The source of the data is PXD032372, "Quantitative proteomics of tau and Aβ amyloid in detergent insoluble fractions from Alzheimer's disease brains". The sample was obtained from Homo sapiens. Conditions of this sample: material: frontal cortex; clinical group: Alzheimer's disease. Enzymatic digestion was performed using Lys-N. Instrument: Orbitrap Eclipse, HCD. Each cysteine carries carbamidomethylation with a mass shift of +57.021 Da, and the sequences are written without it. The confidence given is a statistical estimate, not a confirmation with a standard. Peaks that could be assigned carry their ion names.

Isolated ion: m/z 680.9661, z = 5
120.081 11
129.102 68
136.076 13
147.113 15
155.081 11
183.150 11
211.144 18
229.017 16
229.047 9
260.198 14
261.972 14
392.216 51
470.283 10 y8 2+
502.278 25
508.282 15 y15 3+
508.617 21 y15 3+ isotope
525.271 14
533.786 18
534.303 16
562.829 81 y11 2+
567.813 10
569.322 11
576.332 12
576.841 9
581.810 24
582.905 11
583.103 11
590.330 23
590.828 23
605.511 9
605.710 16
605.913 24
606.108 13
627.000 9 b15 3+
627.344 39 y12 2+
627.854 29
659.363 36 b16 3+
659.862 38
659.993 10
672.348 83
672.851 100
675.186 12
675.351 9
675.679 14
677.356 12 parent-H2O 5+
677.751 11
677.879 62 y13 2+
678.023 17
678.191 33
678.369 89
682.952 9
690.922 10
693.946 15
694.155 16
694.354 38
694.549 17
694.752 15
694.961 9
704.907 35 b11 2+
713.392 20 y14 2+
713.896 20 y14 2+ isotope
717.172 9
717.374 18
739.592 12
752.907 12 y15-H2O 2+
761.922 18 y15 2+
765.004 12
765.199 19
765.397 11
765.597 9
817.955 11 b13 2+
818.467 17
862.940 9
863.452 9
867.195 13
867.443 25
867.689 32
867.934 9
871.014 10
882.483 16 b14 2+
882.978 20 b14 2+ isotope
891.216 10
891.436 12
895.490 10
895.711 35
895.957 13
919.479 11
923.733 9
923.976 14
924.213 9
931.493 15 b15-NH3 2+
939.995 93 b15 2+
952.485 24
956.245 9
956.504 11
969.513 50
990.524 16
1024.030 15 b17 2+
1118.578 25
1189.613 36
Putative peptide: KRLIQQDRLWAPEEDPATEGGATPVPRTLR
Assignment confidence: very likely
Other contenders: none
Formula: C148H242N46O46
Calculated monoisotopic mass: 3399.8011 Da
Error: -2.1 ppm
Explained intensity: 26%
Cleavages seen: 9 of 29
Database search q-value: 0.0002
Residues whose order the peaks leave open: K1-A11, P12-E13, G20-A22, T23-R30